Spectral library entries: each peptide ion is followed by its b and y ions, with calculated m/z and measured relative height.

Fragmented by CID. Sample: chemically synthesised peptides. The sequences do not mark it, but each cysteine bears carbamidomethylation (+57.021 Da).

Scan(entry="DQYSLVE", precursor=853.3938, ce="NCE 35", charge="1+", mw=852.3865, mz=np.array([407.156,447.245,494.188,607.272,610.308,706.341,738.367]), I=np.array([30,30,30,240,60,999,30]), ann=["b(3)","y(4)","b(4)","b(5)","y(5)","b(6)","y(6)"])

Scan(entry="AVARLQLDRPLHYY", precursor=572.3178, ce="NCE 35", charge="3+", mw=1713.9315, mz=np.array([345.145,346.674,424.724,482.203,512.307,560.833,617.375,685.904,692.340,767.436,772.920,822.454,867.505]), I=np.array([140,30,50,20,220,30,190,999,20,110,80,20,70]), ann=["y(2)","y(5)++","y(6)++","y(3)","b(9)++","b(10)++","b(11)++","b(12)++","y(5)","b(13)++","y(12)++","y(13)++","b(8)"])

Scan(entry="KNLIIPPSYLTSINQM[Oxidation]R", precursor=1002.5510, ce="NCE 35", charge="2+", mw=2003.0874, mz=np.array([356.229,469.313,564.256,582.397,679.450,711.856,764.372,768.398,863.535,865.420,915.495,938.503,978.504,1228.599,1325.652,1422.705,1440.846,1535.789,1648.873,1829.983]), I=np.array([30,80,30,290,30,80,10,30,10,20,10,150,20,10,40,999,10,230,20,20]), ann=["b(3)","b(4)","y(4)","b(5)","b(6)","y(12)++","y(6)","y(13)++","b(8)","y(7)","b(16)++","y(16)++","y(8)","y(10)","y(11)","y(12)","b(13)","y(13)","y(14)","b(16)"])

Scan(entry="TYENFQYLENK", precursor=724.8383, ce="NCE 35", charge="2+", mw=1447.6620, mz=np.array([261.156,265.118,390.198,394.161,471.240,503.282,508.204,592.783,655.272,666.346,674.314,783.331,794.404,941.473,946.394,1055.516,1059.478,1184.558,1188.521,1302.564]), I=np.array([150,170,270,100,10,350,80,160,200,529,90,150,410,280,130,559,240,999,180,50]), ann=["y(2)","b(2)","y(3)","b(3)","y(7)++","y(4)","b(4)","y(9)++","b(5)","y(5)","y(10)++","b(6)","y(6)","y(7)","b(7)","y(8)","b(8)","y(9)","b(9)","b(10)"])

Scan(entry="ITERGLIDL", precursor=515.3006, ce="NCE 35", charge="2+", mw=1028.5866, mz=np.array([215.139,247.129,360.213,449.753,458.759,473.297,500.283,670.388,783.472,815.462,898.499,916.510]), I=np.array([53,368,79,999,289,53,158,210,762,79,289,79]), ann=["b(2)","y(2)","y(3)","b(8)++","y(8)++","y(4)","b(4)","b(6)","b(7)","y(7)","b(8)","y(8)"])

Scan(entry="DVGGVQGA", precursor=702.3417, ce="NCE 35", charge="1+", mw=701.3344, mz=np.array([272.124,275.135,329.146,374.203,428.214,431.225,488.246,556.273,587.315,613.294]), I=np.array([10,330,120,50,599,60,450,999,20,500]), ann=["b(3)","y(3)","b(4)","y(4)","b(5)","y(5)","y(6)","b(6)","y(7)","b(7)"])

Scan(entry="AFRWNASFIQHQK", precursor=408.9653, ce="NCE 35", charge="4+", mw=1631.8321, mz=np.array([147.113,219.113,267.485,270.648,275.171,281.150,296.496,320.175,327.190,338.172,373.690,375.214,400.724,412.230,417.206,420.216,444.240,453.563,472.249,479.759,490.741,496.249,521.272,536.780,540.289,547.283,561.293,629.820,653.373,675.336,746.373]), I=np.array([40,40,30,10,30,20,40,20,50,70,110,60,999,10,20,20,350,10,999,170,60,30,599,40,70,20,50,20,30,30,10]), ann=["y(1)","b(2)","y(6)+++","y(4)++","y(2)","b(4)++","y(7)+++","y(8)+++","y(5)++","b(5)++","b(6)++","b(3)","y(6)++","y(3)","b(7)++","y(10)+++","y(7)++","b(11)+++","y(11)+++","y(8)++","b(8)++","b(12)+++","y(12)+++","y(9)++","y(4)","b(9)++","b(4)","y(10)++","y(5)","b(5)","b(6)"])

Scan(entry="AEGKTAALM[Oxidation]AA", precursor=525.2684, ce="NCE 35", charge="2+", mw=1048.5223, mz=np.array([161.092,201.087,244.129,258.108,308.127,315.166,371.708,386.203,421.212,425.229,445.226,480.745,487.251,489.750,492.249,558.288,563.286,629.325,664.333,742.409,792.428,849.450,889.445]), I=np.array([70,110,30,10,300,30,10,80,190,30,699,999,40,60,160,210,20,240,80,470,20,410,420]), ann=["y(2)","b(2)","b(5)++","b(3)","y(3)","b(7)++","b(8)++","b(4)","y(4)","y(9)++","b(9)++","b(10)++","b(5)","y(10)++","y(5)","b(6)","y(6)","b(7)","y(7)","b(8)","y(8)","y(9)","b(9)"])

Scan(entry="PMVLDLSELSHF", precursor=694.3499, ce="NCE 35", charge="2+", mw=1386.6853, mz=np.array([229.101,303.145,328.169,390.177,416.714,441.253,503.261,530.769,556.280,580.303,611.810,632.304,645.824,669.364,719.336,756.396,832.420,885.439,947.447,998.523,1060.531,1085.555,1159.599,1222.614,1290.640]), I=np.array([154,61,215,61,15,108,999,15,246,31,522,138,46,138,353,46,323,61,492,77,538,108,476,15,46]), ann=["b(2)","y(2)","b(3)","y(3)","y(7)++","b(4)","y(4)","y(9)++","b(5)","y(10)++","b(11)++","y(5)","y(11)++","b(6)","y(6)","b(7)","y(7)","b(8)","y(8)","b(9)","y(9)","b(10)","y(10)","b(11)","y(11)"])

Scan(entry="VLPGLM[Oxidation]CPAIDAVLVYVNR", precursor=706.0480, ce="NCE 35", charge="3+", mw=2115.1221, mz=np.array([213.160,289.162,310.213,325.685,367.234,382.227,388.230,431.761,480.318,524.793,551.294,581.335,616.854,627.353,650.362,665.380,745.395,763.446,787.384,818.913,862.515,875.455,884.437,903.966,933.552,952.492,955.474,1048.579,1068.558,1183.585,1254.622,1353.691]), I=np.array([19,130,37,37,37,55,388,55,55,74,962,37,185,74,999,130,130,481,55,37,92,55,37,55,74,629,74,19,55,37,130,55]), ann=["b(2)","y(2)","b(3)","y(5)++","b(4)","y(6)++","y(3)","y(7)++","b(5)","y(9)++","y(4)","y(10)++","y(11)++","b(6)","y(5)","y(12)++","y(13)++","y(6)","b(7)","y(14)++","y(7)","y(15)++","b(8)","y(16)++","y(8)","y(17)++","b(9)","y(9)","b(10)","b(11)","b(12)","b(13)"])

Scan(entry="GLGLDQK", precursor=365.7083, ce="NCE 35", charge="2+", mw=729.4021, mz=np.array([147.113,171.113,228.134,275.171,280.656,337.198,341.218,390.198,456.245,503.282,560.304,584.304]), I=np.array([10,270,40,120,10,30,50,100,140,50,999,10]), ann=["y(1)","b(2)","b(3)","y(2)","y(5)++","y(6)++","b(4)","y(3)","b(5)","y(4)","y(5)","b(6)"])

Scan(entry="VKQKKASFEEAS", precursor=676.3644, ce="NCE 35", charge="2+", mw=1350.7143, mz=np.array([228.171,356.229,459.282,523.803,562.783,582.241,588.325,612.419,623.843,626.830,683.456,770.488,868.405,917.557,996.500,1046.599,1124.558,1175.642]), I=np.array([32,81,32,97,64,32,370,177,999,210,32,16,97,32,81,64,81,16]), ann=["b(2)","b(3)","b(8)++","b(9)++","y(10)++","y(5)","b(10)++","b(5)","b(11)++","y(11)++","b(6)","b(7)","y(8)","b(8)","y(9)","b(9)","y(10)","b(10)"])